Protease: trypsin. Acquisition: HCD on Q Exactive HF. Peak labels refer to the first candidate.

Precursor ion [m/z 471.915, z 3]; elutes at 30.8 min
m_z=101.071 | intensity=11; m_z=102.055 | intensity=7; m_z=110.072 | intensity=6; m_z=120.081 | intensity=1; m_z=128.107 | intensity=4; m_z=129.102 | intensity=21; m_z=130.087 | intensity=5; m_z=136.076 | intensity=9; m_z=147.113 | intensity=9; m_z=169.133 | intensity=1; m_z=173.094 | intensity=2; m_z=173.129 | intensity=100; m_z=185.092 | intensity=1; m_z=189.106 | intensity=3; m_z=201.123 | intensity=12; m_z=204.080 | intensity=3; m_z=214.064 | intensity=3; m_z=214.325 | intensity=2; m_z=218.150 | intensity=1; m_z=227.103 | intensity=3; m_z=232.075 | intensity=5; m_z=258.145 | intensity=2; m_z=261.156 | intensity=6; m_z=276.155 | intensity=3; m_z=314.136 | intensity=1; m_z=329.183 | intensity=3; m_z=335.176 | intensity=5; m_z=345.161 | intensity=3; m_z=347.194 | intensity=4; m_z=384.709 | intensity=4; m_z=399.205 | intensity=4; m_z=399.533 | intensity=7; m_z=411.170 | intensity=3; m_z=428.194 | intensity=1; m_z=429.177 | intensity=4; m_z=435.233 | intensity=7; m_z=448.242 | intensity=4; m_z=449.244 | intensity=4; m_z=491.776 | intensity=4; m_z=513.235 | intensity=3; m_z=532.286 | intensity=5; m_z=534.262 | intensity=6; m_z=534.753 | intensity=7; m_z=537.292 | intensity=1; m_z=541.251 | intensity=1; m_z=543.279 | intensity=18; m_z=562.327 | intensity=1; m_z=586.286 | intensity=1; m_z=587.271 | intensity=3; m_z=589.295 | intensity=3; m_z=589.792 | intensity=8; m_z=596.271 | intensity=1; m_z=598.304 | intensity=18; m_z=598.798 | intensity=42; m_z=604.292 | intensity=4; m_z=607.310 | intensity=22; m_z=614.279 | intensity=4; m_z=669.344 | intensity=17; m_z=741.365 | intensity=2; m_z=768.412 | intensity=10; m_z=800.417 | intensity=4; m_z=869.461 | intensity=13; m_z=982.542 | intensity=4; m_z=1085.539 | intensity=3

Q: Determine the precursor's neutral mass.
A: 1412.723 Da, obtained as 3 × (m/z − 1.00728).

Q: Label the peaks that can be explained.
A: 173.129 = a2; 598.798 = y11-NH3 2+; 607.310 = y11 2+; 129.102 = y1-H2O; 543.279 = y10 2+; 598.304 = y11-H2O 2+; 669.344 = y6; 869.461 = y8; 201.123 = b2; 101.071 = immonium Q; 768.412 = y7; 147.113 = y1; 435.233 = y8 2+; 110.072 = immonium H; 261.156 = y3; 232.075 = int. QC; 532.286 = y5; 130.087 = y1-NH3; 335.176 = y6 2+; 491.776 = y9 2+; 982.542 = y9; 384.709 = y7 2+; 204.080 = int. QC-CO; 345.161 = int. IQC; 329.183 = b3

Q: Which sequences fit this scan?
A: SIQCLTVHRN[Deamidated]GGK
Conf.: near certain

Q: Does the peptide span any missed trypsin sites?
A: 1 in total, after R9.

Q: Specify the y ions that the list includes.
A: y1, y3, y5, y6, y7, y8, y9, y10 and y11.

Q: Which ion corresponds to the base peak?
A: The peak at m/z 173.129 is a2: the first 2 residues (SI), charge 1+, minus CO.

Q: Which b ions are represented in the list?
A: b2 and b3.